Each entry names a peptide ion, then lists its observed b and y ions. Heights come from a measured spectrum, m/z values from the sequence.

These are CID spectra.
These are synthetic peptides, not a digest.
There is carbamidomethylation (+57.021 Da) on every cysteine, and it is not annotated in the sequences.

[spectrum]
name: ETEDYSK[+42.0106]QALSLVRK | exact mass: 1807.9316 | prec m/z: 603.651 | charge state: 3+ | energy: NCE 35
MZ,Relative intensity,Ion
301.70,0.020,y5^2
358.24,0.010,y6^2
393.76,0.030,y7^2
457.79,0.100,y8^2
515.37,0.030,y4
542.85,0.130,y9^2
547.74,0.030,b9^2
586.36,1.000,y10^2
667.89,0.340,y11^2
725.26,0.600,b6
789.93,0.190,y13^2

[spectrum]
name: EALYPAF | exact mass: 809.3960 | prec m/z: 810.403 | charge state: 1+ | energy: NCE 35
MZ,Relative intensity,Ion
314.17,0.070,b3
334.18,1.000,y3
477.23,0.180,b4
497.24,0.260,y4
574.29,0.040,b5
610.32,0.040,y5
645.32,0.170,b6

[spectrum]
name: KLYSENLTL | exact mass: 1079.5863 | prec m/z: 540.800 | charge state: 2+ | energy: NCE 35
MZ,Relative intensity,Ion
233.15,0.295,y2
242.19,0.038,b2
346.23,0.026,y3
405.25,0.141,b3
424.73,0.077,b7^2
460.28,0.115,y4
475.25,1.000,b8^2
492.28,0.038,b4
589.32,0.026,y5
621.32,0.141,b5
676.35,0.103,y6
735.37,0.064,b6
839.41,0.051,y7
848.45,0.590,b7
949.50,0.551,b8

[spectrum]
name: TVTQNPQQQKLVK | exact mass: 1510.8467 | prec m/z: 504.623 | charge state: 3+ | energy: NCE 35
MZ,Relative intensity,Ion
201.12,0.234,b2
302.17,0.016,b3
484.80,0.219,y8^2
487.36,0.078,y4
541.82,0.062,y9^2
605.85,0.078,y10^2
656.37,1.000,y11^2
705.91,0.031,y12^2
743.48,0.016,y6

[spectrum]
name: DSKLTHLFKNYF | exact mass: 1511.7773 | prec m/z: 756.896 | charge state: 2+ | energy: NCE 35
MZ,Relative intensity,Ion
329.15,0.050,y2
331.16,0.020,b3
341.68,0.010,b6^2
416.22,0.020,y6^2
443.19,0.030,y3
444.25,0.050,b4
535.28,0.040,y8^2
545.29,0.050,b5
571.29,0.110,y4
591.82,0.060,y9^2
592.82,0.240,b10^2
655.87,0.120,y10^2
674.36,1.000,b11^2
682.35,0.130,b6
699.38,0.500,y11^2
718.36,0.190,y5
795.44,0.140,b7
831.44,0.080,y6
942.50,0.150,b8
968.50,0.110,y7
1069.55,0.080,y8
1070.60,0.160,b9
1182.63,0.040,y9
1184.64,0.030,b10

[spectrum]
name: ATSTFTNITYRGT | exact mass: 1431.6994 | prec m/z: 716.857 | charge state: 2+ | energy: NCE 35
MZ,Relative intensity,Ion
260.12,0.020,b3
333.19,0.160,y3
355.70,0.010,y6^2
361.17,0.030,b4
463.24,0.040,y8^2
496.25,0.450,y4
508.24,0.120,b5
536.77,0.080,y9^2
587.30,0.100,y10^2
597.30,0.700,y5
609.29,0.120,b6
628.82,1.000,b11^2
630.81,0.050,y11^2
657.33,0.440,b12^2
681.34,0.060,y12^2
710.38,0.140,y6
824.43,0.310,y7
836.41,0.210,b8
925.47,0.430,y8
937.46,0.170,b9
1072.54,0.190,y9
1100.53,0.020,b10
1173.59,0.130,y10
1256.63,0.030,b11

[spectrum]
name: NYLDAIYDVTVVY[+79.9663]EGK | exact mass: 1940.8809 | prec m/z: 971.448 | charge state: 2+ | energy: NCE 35
MZ,Relative intensity,Ion
278.11,0.020,b2
333.18,0.020,y3
391.20,0.100,b3
487.73,0.030,y8^2
506.22,0.070,b4
545.25,0.030,y9^2
576.21,0.430,y4
577.26,0.290,b5
626.78,0.030,y10^2
675.27,0.380,y5
683.32,0.020,y11^2
690.35,0.240,b6
718.84,0.080,y12^2
774.34,0.200,y6
776.35,0.040,y13^2
832.89,0.070,y14^2
853.41,0.120,b7
875.39,0.420,y7
914.43,0.150,y15^2
1067.50,0.190,b9
1089.49,0.470,y9
1168.55,0.080,b10
1252.55,1.000,y10
1267.62,0.060,b11
1365.63,0.160,y11
1366.69,0.280,b12
1436.67,0.110,y12
1551.70,0.110,y13
1609.72,0.050,b13
1664.78,0.030,y14
1738.76,0.020,b14
1795.78,0.020,b15

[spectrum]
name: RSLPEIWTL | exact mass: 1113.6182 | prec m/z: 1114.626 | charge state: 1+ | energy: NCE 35
MZ,Relative intensity,Ion
357.22,0.080,b3
454.28,0.030,b4
583.32,1.000,b5
661.36,0.020,y5
696.40,0.150,b6
758.41,0.180,y6
871.49,0.140,y7
882.48,0.180,b7
983.53,0.390,b8